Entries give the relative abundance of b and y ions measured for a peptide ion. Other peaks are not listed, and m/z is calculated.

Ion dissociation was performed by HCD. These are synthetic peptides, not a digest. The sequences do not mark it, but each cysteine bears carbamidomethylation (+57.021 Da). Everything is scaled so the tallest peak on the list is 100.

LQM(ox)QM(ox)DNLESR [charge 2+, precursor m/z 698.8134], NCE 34
175.119 100 y1+
242.150 8 b2+
262.151 24 y2+
391.194 25 y3+
504.278 22 y4+
517.244 5 b4+
618.321 7 y5+

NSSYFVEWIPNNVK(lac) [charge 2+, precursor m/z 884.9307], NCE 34
202.082 100 b2+
289.114 24 b3+
452.178 9 b4+
536.277 6 y8++
599.246 9 b5+
698.314 10 b6+
1071.547 76 y8+
1170.615 54 y9+
1317.684 36 y10+
1480.747 11 y11+
1567.779 6 y12+

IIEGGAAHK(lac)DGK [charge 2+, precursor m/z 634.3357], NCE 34
204.134 24 y2+
227.175 36 b2+
456.730 15 y9++
519.277 21 y4+
521.252 30 y10++
577.794 21 y11++
656.336 20 y5+
727.373 20 y6+
855.432 14 y8+
912.453 59 y9+
1041.496 100 y10+
1064.537 10 b10+
1154.580 9 y11+

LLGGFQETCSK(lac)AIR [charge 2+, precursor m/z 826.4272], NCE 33
175.119 100 y1+
227.175 23 b2+
284.197 11 b3+
341.218 16 b4+
359.240 12 y3+
559.356 11 y4+
582.788 11 y9++
646.388 25 y5+
1368.658 19 y11+
1425.679 9 y12+

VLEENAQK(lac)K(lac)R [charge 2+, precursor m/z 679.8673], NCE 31
175.119 92 y1+
213.160 88 b2+
342.202 16 b3+
375.235 20 y2+
387.727 2 y5++
509.270 3 y7++
573.791 1 y8++
575.351 61 y3+
585.288 16 b5+
630.333 17 y9++
656.325 7 b6+
703.410 55 y4+
774.447 59 y5+
888.490 57 y6+
1017.532 46 y7+
1146.575 100 y8+
1184.616 2 b9+
1259.659 10 y9+

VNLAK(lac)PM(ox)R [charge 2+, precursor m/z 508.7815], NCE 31
175.119 37 y1+
214.119 100 b2+
322.154 2 y2+
327.203 23 b3+
345.684 1 y5++
398.240 5 b4+
402.226 17 y6++
419.207 68 y3+
459.247 4 y7++
598.356 3 b5+
619.323 40 y4+
690.360 65 y5+
803.444 33 y6+
842.444 1 b7+
917.487 10 y7+